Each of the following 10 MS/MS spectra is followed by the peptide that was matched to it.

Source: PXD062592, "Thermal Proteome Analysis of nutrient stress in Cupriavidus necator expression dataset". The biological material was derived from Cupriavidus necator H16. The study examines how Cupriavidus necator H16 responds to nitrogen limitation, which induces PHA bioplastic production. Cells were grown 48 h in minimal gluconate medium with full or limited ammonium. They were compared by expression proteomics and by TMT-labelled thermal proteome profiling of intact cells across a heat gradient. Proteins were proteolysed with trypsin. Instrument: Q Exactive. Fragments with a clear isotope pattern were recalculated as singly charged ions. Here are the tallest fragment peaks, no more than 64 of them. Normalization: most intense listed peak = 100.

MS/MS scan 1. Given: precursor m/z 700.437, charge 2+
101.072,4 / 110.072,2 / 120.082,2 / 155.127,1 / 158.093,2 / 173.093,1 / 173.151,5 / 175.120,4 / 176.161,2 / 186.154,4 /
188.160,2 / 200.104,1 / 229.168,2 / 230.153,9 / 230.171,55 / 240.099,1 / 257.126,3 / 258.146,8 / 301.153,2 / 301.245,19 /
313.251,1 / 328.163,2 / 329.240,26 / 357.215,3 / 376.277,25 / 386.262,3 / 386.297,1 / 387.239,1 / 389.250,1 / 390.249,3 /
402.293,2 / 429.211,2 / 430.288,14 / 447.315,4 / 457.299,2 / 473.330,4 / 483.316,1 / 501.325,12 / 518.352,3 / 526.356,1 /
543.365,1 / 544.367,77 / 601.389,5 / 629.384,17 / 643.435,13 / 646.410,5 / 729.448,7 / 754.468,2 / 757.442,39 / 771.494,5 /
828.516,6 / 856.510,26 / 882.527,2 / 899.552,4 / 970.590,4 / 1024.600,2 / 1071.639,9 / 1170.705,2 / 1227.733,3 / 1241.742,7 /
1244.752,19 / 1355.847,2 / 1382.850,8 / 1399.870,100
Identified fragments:
376.28 → y1
447.32 → y2
544.37 → y3
643.44 → y4
771.49 → y5
899.55 → y6
970.59 → y7
1071.64 → y8
329.24 → b1
430.29 → b2
501.33 → b3
629.38 → b4
757.44 → b5
856.51 → b6
1024.60 → b8
526.36 → y3-H2O
754.47 → y5-NH3
882.53 → y6-NH3
483.32 → b3-H2O
301.25 → a1
402.29 → a2
473.33 → a3
601.39 → a4
729.45 → a5
828.52 → a6
1399.87 → prec
173.09 → internal TA
200.10 → internal AQ
257.13 → internal QQ
301.15 → internal TAQ
328.16 → internal AQQ
429.21 → internal TAQQ
101.07 → Imm-Q
230.17 → tag ion
Top candidate: [TMT6plex]-VTAQQVPAK[TMT6plex]
Reliability: high
Competing matches: none
Elemental formula: C57[13C]8H112N14[15N]2O17
Monoisotopic mass: 1398.8600 Da
Share of listed intensity explained: 82%

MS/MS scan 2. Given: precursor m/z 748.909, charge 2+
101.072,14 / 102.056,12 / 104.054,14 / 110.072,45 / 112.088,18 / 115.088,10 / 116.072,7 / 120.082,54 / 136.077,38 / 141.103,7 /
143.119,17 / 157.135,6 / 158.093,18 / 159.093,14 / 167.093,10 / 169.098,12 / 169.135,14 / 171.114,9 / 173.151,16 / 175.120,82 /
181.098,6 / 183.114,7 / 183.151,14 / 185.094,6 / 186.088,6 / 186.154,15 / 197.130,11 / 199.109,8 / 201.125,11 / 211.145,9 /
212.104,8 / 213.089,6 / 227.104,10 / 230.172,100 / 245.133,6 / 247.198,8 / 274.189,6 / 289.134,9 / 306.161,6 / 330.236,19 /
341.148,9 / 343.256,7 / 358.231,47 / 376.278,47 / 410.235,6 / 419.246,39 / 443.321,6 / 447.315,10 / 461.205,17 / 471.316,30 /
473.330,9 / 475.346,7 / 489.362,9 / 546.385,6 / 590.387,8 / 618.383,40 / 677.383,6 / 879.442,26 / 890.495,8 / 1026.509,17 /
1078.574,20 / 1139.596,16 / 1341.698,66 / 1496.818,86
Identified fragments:
175.12 → y1
306.16 → y2
419.25 → y3
879.44 → y7
1026.51 → y8
1139.60 → y9
358.23 → b1
471.32 → b2
618.38 → b3
1078.57 → b7
158.09 → y1-NH3
289.13 → y2-NH3
330.24 → a1
443.32 → a2
590.39 → a3
1496.82 → prec
461.21 → internal PTFD
101.07 → Imm-Q
104.05 → Imm-M
112.09 → Imm-R-NH3
120.08 → Imm-F
230.17 → tag ion
Top candidate: [TMT6plex]-QLFPTFDLMR
Reliability: high
Competing matches: none
Elemental formula: C67[13C]4H110N15[15N]O17S
Monoisotopic mass: 1495.8060 Da
Share of listed intensity explained: 56%

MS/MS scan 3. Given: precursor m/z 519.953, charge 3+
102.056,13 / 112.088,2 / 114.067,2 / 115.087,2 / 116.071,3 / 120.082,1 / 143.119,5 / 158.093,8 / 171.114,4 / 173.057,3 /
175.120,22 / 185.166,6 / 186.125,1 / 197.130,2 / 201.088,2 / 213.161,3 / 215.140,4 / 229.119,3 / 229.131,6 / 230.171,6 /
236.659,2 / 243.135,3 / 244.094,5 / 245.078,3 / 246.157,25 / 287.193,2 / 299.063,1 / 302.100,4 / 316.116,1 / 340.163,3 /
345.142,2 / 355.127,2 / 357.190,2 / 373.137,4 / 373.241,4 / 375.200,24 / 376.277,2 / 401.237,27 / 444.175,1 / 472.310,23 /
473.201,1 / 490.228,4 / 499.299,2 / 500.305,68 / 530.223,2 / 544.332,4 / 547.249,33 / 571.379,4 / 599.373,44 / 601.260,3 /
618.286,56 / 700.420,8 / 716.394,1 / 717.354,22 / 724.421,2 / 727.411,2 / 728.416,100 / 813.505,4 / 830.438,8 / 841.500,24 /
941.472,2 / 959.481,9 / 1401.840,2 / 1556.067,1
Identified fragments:
175.12 → y1
246.16 → y2
375.20 → y3
490.23 → y4
547.25 → y5
618.29 → y6
717.35 → y7
830.44 → y8
959.48 → y9
287.19 → b1
401.24 → b2
500.31 → b3
599.37 → b4
728.42 → b5
841.50 → b6
158.09 → y1-NH3
229.13 → y2-NH3
357.19 → y3-H2O
473.20 → y4-NH3
530.22 → y5-NH3
601.26 → y6-NH3
941.47 → y9-H2O
373.24 → a2
472.31 → a3
571.38 → a4
700.42 → a5
813.51 → a6
143.12 → internal VA-CO
171.11 → internal VA
173.06 → internal GD
185.17 → internal LV-CO
201.09 → internal EA
213.16 → internal LV
215.14 → internal EL-CO
229.12 → internal VE
243.14 → internal EL
244.09 → internal AGD
245.08 → internal DE
302.10 → internal GDE
316.12 → internal DEA
373.14 → internal AGDE
102.06 → Imm-E
112.09 → Imm-R-NH3
230.17 → tag ion
Top candidate: [TMT6plex]-GNVVELVAGDEAR
Reliability: high
Competing matches: none
Elemental formula: C63[13C]4H113N18[15N]O23
Monoisotopic mass: 1556.8361 Da
Share of listed intensity explained: 94%

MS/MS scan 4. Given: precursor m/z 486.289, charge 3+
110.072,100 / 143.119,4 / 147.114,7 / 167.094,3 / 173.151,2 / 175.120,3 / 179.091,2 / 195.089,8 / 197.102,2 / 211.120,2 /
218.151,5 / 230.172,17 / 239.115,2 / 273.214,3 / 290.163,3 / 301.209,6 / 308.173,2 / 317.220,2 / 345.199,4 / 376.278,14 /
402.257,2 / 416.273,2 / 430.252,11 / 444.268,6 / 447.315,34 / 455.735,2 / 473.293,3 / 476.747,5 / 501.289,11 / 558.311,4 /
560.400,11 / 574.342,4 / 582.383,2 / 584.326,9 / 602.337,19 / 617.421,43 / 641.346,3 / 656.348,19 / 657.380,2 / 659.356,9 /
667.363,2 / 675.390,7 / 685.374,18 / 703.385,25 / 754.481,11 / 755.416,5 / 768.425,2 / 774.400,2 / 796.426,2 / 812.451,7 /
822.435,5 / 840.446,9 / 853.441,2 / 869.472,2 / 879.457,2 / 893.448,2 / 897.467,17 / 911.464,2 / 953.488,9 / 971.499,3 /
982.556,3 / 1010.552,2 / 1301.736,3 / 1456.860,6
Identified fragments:
376.28 → y1
447.32 → y2
560.40 → y3
617.42 → y4
754.48 → y5
301.21 → b1
430.25 → b2
501.29 → b3
602.34 → b4
703.39 → b5
840.45 → b6
897.47 → b7
1010.55 → b8
584.33 → b4-H2O
685.37 → b5-H2O
822.44 → b6-H2O
879.46 → b7-H2O
273.21 → a1
402.26 → a2
473.29 → a3
574.34 → a4
675.39 → a5
812.45 → a6
869.47 → a7
982.56 → a8
1456.86 → prec
167.09 → internal HG-CO
195.09 → internal HG
211.12 → internal TH-CO
239.12 → internal TH
308.17 → internal HGI
110.07 → Imm-H
230.17 → tag ion
Top candidate: [TMT6plex]-AEATTHGIAK[TMT6plex]
Reliability: high
Competing matches: none
Elemental formula: C58[13C]8H111N15[15N]2O19
Monoisotopic mass: 1455.8451 Da
Share of listed intensity explained: 77%

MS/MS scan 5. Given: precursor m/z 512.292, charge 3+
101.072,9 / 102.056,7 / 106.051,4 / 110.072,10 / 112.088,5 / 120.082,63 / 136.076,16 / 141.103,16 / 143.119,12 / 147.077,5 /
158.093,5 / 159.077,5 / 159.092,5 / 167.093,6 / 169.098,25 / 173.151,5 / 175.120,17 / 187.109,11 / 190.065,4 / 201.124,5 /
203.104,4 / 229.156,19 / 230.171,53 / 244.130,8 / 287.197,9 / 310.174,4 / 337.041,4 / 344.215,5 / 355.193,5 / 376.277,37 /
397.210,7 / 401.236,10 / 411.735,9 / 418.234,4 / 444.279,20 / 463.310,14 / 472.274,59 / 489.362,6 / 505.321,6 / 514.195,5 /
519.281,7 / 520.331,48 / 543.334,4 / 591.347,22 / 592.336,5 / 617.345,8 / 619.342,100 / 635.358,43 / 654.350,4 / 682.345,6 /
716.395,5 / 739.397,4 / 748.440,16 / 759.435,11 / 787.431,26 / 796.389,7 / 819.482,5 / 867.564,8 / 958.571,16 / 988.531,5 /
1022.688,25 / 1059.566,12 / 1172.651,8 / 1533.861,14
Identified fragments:
376.28 → y1
463.31 → y2
520.33 → y3
635.36 → y4
748.44 → y5
819.48 → y6
344.22 → b2
401.24 → b3
472.27 → b4
619.34 → b5
716.40 → b6
787.43 → b7
617.35 → y4-H2O
444.28 → a4
591.35 → a5
759.44 → a7
141.10 → internal PA-CO
169.10 → internal PA
397.21 → internal PALD
120.08 → Imm-F
230.17 → tag ion
Top candidate: [TMT6plex]-GGGAFPALDGSK[TMT6plex]
Reliability: high
Competing matches: none
Elemental formula: C63[13C]8H113N15[15N]2O20
Monoisotopic mass: 1533.8557 Da
Share of listed intensity explained: 64%

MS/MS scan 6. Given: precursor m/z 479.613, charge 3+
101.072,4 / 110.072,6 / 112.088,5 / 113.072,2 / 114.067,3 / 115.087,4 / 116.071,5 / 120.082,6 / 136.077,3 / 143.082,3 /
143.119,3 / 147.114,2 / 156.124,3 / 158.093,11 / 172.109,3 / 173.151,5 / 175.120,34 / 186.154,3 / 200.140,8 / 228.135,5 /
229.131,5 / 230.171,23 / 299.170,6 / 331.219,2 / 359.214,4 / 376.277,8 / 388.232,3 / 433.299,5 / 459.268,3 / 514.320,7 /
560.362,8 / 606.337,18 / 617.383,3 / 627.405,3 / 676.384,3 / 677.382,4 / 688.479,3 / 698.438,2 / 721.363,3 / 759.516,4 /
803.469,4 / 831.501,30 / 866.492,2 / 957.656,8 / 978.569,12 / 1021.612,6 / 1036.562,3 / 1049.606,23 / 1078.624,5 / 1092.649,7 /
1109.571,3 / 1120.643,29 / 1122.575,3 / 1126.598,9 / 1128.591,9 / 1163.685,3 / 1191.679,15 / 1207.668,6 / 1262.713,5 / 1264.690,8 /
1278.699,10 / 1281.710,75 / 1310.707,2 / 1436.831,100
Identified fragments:
175.12 → y1
388.23 → y4
459.27 → y5
606.34 → y6
721.36 → y7
1078.62 → y8
359.21 → b1
831.50 → b3
978.57 → b4
1049.61 → b5
1120.64 → b6
1191.68 → b7
1262.71 → b8
158.09 → y1-NH3
229.13 → y2-NH3
331.22 → a1
688.48 → a2
1021.61 → a5
1092.65 → a6
1163.69 → a7
1436.83 → prec
112.09 → Imm-R-NH3
120.08 → Imm-F
230.17 → tag ion
Top candidate: [TMT6plex]-EK[TMT6plex]DFAAAAR
Reliability: high
Competing matches: none
Elemental formula: C58[13C]8H107N15[15N]2O18
Monoisotopic mass: 1435.8189 Da
Share of listed intensity explained: 58%

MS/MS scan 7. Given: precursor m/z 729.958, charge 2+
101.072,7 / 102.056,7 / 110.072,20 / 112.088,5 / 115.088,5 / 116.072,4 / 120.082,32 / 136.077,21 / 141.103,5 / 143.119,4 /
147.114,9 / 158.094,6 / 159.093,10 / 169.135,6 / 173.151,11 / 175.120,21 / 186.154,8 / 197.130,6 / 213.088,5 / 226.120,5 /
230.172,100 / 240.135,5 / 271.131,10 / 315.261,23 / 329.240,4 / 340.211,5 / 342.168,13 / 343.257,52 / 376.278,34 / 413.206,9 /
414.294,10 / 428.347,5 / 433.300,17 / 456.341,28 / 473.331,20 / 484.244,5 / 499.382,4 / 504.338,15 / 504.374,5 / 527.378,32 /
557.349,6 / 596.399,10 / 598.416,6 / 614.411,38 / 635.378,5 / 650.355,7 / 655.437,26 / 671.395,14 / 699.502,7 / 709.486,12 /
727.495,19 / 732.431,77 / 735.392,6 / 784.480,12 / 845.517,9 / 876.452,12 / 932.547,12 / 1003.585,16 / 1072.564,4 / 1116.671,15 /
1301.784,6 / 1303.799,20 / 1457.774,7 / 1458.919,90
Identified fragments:
376.28 → y1
433.30 → y2
504.34 → y3
635.38 → y4
732.43 → y5
845.52 → y6
932.55 → y7
1003.59 → y8
1116.67 → y9
343.26 → b1
456.34 → b2
527.38 → b3
614.41 → b4
727.50 → b5
596.40 → b4-H2O
709.49 → b5-H2O
315.26 → a1
428.35 → a2
499.38 → a3
699.50 → a5
1458.92 → prec
230.17 → tag ion
Top candidate: [TMT6plex]-LIASLPMAGK[TMT6plex]
Reliability: high
Competing matches: none
Elemental formula: C61[13C]8H121N13[15N]2O16S
Monoisotopic mass: 1457.9046 Da
Share of listed intensity explained: 60%

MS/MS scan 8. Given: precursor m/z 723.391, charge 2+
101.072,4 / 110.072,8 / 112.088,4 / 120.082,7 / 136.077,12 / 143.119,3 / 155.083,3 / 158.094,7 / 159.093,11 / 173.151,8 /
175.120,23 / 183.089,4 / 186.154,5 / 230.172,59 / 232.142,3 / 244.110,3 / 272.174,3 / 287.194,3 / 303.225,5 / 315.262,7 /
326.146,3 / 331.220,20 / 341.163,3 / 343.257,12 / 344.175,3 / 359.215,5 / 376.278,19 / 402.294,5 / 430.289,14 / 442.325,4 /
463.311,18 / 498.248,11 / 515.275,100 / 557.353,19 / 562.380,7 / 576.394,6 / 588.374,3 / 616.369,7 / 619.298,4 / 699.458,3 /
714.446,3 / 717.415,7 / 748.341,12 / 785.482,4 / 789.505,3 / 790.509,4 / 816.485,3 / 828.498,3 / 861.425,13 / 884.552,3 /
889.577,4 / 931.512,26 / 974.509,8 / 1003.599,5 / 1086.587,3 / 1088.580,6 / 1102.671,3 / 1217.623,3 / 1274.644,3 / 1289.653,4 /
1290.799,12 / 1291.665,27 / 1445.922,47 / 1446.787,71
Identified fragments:
175.12 → y1
515.28 → y4
331.22 → b1
430.29 → b2
616.37 → b3
717.42 → b4
816.49 → b5
931.51 → b6
158.09 → y1-NH3
344.18 → y2-NH3
498.25 → y4-NH3
303.23 → a1
402.29 → a2
588.37 → a3
341.16 → internal PGW
112.09 → Imm-R-NH3
159.09 → Imm-W
230.17 → tag ion
Top candidate: [TMT6plex]-TVWTVDPGWR
Reliability: high
Competing matches: none
Elemental formula: C65[13C]4H101N16[15N]O17
Monoisotopic mass: 1444.7666 Da
Share of listed intensity explained: 43%

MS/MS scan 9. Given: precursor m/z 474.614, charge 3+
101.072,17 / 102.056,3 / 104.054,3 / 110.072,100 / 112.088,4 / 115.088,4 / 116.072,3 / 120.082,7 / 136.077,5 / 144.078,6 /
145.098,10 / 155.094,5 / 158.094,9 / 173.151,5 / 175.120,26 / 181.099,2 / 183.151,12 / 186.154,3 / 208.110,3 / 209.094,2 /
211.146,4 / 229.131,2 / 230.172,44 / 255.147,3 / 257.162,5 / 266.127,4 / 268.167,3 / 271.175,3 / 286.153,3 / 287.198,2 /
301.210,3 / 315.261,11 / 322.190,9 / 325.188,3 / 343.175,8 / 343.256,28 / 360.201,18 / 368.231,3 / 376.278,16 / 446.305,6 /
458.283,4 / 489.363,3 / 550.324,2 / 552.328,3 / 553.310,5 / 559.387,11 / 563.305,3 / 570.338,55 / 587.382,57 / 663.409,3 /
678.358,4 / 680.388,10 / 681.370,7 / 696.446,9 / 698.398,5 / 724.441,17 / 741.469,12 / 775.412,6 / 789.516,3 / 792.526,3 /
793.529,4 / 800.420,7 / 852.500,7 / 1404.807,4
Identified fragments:
175.12 → y1
360.20 → y4
570.34 → y6
698.40 → y7
343.26 → b1
587.38 → b3
724.44 → b4
852.50 → b5
158.09 → y1-NH3
229.13 → y2-NH3
286.15 → y3-NH3
343.18 → y4-NH3
553.31 → y6-NH3
681.37 → y7-NH3
315.26 → a1
446.31 → a2
559.39 → a3
696.45 → a4
183.15 → internal PL-CO
211.15 → internal PL
266.13 → internal HQ
268.17 → internal PLG
325.19 → internal PLGG
101.07 → Imm-Q
104.05 → Imm-M
110.07 → Imm-H
112.09 → Imm-R-NH3
230.17 → tag ion
Top candidate: [TMT6plex]-IMIHQPLGGAR
Reliability: high
Competing matches: none
Elemental formula: C60[13C]4H109N18[15N]O15S
Monoisotopic mass: 1420.8176 Da
Share of listed intensity explained: 73%

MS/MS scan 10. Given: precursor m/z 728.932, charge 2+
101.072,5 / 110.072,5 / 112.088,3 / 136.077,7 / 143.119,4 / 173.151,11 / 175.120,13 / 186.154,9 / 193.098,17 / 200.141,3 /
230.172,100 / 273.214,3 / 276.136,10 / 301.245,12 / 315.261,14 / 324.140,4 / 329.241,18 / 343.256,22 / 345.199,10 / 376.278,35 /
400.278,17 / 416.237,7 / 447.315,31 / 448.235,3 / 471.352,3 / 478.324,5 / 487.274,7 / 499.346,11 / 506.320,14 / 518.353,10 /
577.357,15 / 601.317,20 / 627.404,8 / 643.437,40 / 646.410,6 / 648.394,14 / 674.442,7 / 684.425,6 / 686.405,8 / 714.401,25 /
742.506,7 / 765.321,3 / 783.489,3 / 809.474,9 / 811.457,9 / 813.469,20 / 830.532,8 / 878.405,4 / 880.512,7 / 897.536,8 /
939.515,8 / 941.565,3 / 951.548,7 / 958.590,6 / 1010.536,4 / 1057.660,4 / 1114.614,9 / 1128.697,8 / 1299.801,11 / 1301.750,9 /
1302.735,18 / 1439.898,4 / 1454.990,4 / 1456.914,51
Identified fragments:
376.28 → y1
447.32 → y2
518.35 → y3
646.41 → y4
809.47 → y5
880.51 → y6
951.55 → y7
1114.61 → y8
343.26 → b1
506.32 → b2
577.36 → b3
648.39 → b4
811.46 → b5
939.52 → b6
315.26 → a1
478.32 → a2
101.07 → Imm-Q
136.08 → Imm-Y
230.17 → tag ion
Top candidate: [TMT6plex]-LYAAYQAAK[TMT6plex]
Reliability: high
Competing matches: none
Elemental formula: C63[13C]8H111N13[15N]2O17
Monoisotopic mass: 1455.8491 Da
Share of listed intensity explained: 42%